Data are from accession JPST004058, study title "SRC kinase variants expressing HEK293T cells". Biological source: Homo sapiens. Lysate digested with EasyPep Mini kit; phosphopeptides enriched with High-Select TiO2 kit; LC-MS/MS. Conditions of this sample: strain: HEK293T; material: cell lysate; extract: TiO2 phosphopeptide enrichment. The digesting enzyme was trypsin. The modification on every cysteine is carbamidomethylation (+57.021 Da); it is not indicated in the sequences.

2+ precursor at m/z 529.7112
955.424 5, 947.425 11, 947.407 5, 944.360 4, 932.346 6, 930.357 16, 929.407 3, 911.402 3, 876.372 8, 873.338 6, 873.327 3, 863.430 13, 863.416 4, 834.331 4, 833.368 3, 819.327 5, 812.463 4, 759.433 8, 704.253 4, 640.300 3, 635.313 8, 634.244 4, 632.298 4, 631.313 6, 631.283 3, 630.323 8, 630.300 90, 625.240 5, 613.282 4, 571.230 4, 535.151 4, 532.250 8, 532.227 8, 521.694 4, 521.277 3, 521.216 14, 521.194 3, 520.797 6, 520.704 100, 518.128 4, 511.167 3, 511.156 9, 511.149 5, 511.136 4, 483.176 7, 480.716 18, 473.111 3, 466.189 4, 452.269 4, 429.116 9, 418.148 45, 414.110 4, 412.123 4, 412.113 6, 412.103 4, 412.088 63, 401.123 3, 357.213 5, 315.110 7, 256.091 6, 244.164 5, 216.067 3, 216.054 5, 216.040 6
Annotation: 418.148 y2, 630.300 y4, 873.327 y5, 930.357 y6, 429.116 b3, 412.088 b3-NH3, 511.156 b4-NH3, 401.123 a3, 480.716 precursor-H3PO4²⁺, 520.704 precursor-H2O²⁺, 521.194 precursor-NH3²⁺, 216.040 Imm-Y(ph), 521.694 precursor-NH3²⁺ isotope
Candidate peptides:
1. QGY[Phospho]VIY[Phospho]R (confidence 90%)
Modifications: phosphorylation on Y3 and phosphorylation on Y6
Chemical formula: C42H65N11O17P2
Precursor mass error: +4.1 ppm
Backbone bonds with an ion: 4 of 6
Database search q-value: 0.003
From protein: Large ribosomal subunit protein eL15 (RPL15, P61313)
Residues: 57-63
Organism: Homo sapiens
Residues whose order the peaks leave open: V4-I5, Y6-R7